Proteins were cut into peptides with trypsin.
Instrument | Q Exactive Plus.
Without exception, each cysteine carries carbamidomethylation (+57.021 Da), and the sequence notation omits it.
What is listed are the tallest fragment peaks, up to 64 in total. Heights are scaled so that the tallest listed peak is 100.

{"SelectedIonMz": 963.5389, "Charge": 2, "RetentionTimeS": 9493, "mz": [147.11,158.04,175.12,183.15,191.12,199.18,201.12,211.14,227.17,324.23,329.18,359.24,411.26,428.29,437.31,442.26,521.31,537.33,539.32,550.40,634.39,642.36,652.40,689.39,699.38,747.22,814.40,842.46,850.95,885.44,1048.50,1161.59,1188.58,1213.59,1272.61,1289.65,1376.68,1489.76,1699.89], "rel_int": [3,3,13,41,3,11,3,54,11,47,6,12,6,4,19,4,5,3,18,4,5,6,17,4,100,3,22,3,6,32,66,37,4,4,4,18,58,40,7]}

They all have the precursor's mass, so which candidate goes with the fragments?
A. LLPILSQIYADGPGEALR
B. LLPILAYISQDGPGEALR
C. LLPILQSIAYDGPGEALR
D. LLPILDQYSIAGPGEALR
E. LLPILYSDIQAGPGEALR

It is A, LLPILSQIYADGPGEALR. How many b and y ions match? 16 for A, 12 for B, 14 for C, 11 for D and 11 for E.

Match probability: 0.99
What each peak is:
mz,ion
175.12,y1
183.15,int(LP-CO)
199.18,a2
201.12,int(LS)
211.14,int(LP)
227.17,b2
324.23,b3
329.18,int(LSQ)
359.24,y3
411.26,int(PILS)
437.31,b4
442.26,int(ILSQ)
539.32,int(PILSQ)
550.40,b5
642.36,y6
652.40,int(PILSQI)
699.38,y7
814.40,y8
885.44,y9
1048.50,y10
1161.59,y11
1272.61,y12-NH3
1289.65,y12
1376.68,y13
1489.76,y14
1699.89,y16